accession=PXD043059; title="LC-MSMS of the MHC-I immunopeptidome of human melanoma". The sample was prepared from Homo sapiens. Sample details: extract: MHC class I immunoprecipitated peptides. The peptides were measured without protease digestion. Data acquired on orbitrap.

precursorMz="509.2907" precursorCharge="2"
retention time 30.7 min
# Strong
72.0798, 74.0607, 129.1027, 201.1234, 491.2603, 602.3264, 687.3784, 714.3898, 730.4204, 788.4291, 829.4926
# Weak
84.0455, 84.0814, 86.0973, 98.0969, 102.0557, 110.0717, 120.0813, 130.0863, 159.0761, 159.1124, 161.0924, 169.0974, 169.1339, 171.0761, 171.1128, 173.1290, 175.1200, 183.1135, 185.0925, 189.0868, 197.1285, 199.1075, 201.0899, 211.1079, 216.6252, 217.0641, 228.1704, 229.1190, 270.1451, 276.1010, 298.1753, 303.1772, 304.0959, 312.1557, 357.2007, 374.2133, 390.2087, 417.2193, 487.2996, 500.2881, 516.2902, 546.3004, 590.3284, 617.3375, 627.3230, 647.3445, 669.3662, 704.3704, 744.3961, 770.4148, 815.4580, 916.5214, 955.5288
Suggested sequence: TSVKDLAQR 0.99
Elemental formula: C42H76N14O15 | Backbone bonds with an ion: 8 of 8 | Protein match: Intermembrane lipid transfer protein VPS13C (VPS13C, Q709C8) | Species: Homo sapiens | Precursor neutral mass: 1016.567 Da
Identified fragments:
| m/z | ion |
|---|---|
| 72.0798 | imm. V |
| 74.0607 | a1 |
| 84.0455 | imm. Q-NH3 |
| 84.0814 | imm. K-NH3 |
| 86.0973 | imm. L/I |
| 161.0924 | a2 |
| 171.0761 | b2-H2O |
| 175.1200 | y1 |
| 189.0868 | b2 |
| 270.1451 | b3-H2O |
| 303.1772 | y2 |
| 357.2007 | y6-NH3++ |
| 374.2133 | y3 |
| 487.2996 | y4 |
| 500.2881 | p-H2O++ |
| 602.3264 | y5 |
| 730.4204 | y6 |
| 829.4926 | y7 |
| 916.5214 | y8 |